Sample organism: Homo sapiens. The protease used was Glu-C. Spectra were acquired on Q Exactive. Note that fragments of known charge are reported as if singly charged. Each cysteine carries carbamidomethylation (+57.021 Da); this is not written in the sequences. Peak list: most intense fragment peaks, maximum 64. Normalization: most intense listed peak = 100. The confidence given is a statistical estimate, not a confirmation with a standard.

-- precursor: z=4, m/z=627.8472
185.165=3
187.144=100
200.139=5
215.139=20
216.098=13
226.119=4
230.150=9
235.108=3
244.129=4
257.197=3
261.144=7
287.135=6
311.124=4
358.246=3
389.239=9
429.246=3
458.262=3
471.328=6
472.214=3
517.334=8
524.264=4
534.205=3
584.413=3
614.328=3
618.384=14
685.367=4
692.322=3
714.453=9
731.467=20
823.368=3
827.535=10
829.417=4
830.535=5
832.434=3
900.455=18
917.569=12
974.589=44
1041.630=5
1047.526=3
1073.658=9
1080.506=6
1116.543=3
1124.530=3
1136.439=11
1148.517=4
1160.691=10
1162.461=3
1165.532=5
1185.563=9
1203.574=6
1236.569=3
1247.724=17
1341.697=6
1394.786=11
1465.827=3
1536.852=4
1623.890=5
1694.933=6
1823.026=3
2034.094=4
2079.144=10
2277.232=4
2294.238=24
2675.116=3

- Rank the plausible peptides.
  TLSQAGQKASAAFSSVGSVITKKLE (prob. 99%)

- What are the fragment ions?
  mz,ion
187.144,a2
200.139,internal KA
215.139,b2
216.098,internal SQ
226.119,internal SVG-18
230.150,internal TK
235.108,internal FS
244.129,internal SVG
257.197,internal KK
261.144,y2
287.135,internal SQA
358.246,internal TKK
389.239,y3
471.328,internal ITKK
517.334,y4
618.384,y5
731.467,y6
830.535,y7
917.569,y8
974.589,y9
1073.658,y10
1160.691,y11
1247.724,y12
1394.786,y13
1465.827,y14
1536.852,y15
1623.890,y16
1694.933,y17
1823.026,y18
2079.144,y21
2294.238,y23

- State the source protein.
  Tumor protein D52 (TPD52, P55327), residues 142 to 166.

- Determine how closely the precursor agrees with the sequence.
  That is an error of +0.1 ppm, since the calculated m/z is 627.8472.

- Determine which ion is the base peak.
  The m/z 187.144 peak is a2, meaning the first 2 residues (TL), charge 1+, minus CO.

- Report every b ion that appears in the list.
  b2.